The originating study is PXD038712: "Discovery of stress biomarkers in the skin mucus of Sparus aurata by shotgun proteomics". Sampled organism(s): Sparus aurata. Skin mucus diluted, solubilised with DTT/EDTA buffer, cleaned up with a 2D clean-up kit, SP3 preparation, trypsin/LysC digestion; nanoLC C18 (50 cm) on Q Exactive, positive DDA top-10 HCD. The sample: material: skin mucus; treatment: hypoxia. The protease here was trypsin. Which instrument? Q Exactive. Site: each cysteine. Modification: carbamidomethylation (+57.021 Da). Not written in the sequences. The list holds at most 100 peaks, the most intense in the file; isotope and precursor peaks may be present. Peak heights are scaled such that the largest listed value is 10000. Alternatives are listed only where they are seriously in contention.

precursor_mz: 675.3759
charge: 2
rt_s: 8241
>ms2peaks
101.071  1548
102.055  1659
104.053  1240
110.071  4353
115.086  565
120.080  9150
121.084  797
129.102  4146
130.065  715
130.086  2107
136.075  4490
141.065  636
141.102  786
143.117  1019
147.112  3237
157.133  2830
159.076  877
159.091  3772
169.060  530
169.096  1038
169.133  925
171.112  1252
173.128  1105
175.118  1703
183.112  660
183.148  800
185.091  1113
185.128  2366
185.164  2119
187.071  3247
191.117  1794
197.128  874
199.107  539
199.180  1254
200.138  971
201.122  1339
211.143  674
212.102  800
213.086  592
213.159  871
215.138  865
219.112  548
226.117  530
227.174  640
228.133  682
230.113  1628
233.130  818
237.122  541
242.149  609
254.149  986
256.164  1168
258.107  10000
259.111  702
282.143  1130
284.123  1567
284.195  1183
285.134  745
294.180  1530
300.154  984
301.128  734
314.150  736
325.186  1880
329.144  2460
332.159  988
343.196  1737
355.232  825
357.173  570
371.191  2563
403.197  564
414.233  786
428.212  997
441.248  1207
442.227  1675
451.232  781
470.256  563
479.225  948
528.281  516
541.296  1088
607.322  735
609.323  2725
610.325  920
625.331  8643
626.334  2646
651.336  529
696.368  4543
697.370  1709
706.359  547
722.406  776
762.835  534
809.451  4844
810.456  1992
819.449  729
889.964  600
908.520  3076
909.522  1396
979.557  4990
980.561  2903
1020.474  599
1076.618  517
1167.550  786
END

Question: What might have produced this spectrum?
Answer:
#1 ADAIAVIAPSFFK (prob. 0.99)

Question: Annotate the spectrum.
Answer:
- imm(F), 120.080
- imm(F) M+1, 121.084
- y1-H2O, 129.102
- y1-NH3, 130.086
- AP-CO internal, 141.102
- AV-CO internal, 143.117
- y1, 147.112
- AI-CO internal, 157.133
- a2, 159.076
- b2-H2O, 169.060
- AP internal, 169.096
- AV internal, 171.112
- PS internal, 185.091
- AI internal, 185.128
- VI-CO internal, 185.164
- b2, 187.071
- VI internal, 213.159
- a3, 230.113
- AIA internal, 256.164
- b3, 258.107
- b3 M+1, 259.111
- IAV internal, 284.195
- y2, 294.180
- DAI internal, 300.154
- PSF-H2O internal, 314.150
- PSF internal, 332.159
- a4, 343.196
- AIAV internal, 355.232
- b4, 371.191
- APSF internal, 403.197
- a5, 414.233
- y3, 441.248
- b5, 442.227
- PSFF internal, 479.225
- y4, 528.281
- b6, 541.296
- y5-H2O, 607.322
- y5, 625.331
- y5 M+1, 626.334
- y6, 696.368
- y6 M+1, 697.370
- y7, 809.451
- y7 M+1, 810.456
- y8, 908.520
- y8 M+1, 909.522
- y9, 979.557
- y9 M+1, 980.561

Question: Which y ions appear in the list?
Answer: y1, y2, y3, y4, y5, y6, y7, y8 and y9.